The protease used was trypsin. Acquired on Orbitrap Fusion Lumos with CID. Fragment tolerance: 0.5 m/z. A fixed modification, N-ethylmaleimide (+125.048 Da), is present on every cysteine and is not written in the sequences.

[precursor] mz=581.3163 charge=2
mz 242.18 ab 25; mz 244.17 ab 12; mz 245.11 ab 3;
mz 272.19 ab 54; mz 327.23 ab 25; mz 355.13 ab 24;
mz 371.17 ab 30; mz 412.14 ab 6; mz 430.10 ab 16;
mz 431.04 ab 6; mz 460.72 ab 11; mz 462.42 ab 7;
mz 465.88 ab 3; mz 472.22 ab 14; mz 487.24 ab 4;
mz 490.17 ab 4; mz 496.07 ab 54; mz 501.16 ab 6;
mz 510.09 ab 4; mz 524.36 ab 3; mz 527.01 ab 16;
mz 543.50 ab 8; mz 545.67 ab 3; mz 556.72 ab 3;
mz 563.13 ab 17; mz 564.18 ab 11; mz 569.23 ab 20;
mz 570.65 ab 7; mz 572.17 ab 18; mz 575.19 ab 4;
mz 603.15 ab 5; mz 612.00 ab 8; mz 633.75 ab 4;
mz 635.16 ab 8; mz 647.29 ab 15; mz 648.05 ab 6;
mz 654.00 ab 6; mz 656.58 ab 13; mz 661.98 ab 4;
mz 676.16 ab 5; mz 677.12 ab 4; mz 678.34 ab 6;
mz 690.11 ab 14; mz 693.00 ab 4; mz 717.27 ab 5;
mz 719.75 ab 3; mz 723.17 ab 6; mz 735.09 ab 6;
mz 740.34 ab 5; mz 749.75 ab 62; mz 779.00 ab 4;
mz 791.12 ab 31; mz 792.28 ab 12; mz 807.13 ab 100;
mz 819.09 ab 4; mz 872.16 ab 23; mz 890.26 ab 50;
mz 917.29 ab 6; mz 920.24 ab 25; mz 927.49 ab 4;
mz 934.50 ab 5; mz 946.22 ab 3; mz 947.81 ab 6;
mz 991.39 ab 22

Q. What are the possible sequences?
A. AVAIGDYTVPR
Reliability: 0.99

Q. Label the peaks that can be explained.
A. {"b3": 242.18, "y2": 272.19, "a4": 327.23, "b4": 355.13, "y3": 371.17, "b5": 412.14, "y8++": 460.72, "y4": 472.22, "y9++": 496.07, "b6": 527.01, "prec-H2O++": 572.17, "y5": 635.16, "b7": 690.11, "b8": 791.12, "b8 M+1": 792.28, "y7": 807.13, "b9-H2O": 872.16, "b9": 890.26, "y8": 920.24, "y9": 991.39}

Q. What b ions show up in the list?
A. b3, b4, b5, b6, b7, b8 and b9.

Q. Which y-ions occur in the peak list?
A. y2, y3, y4, y5, y7, y8 and y9.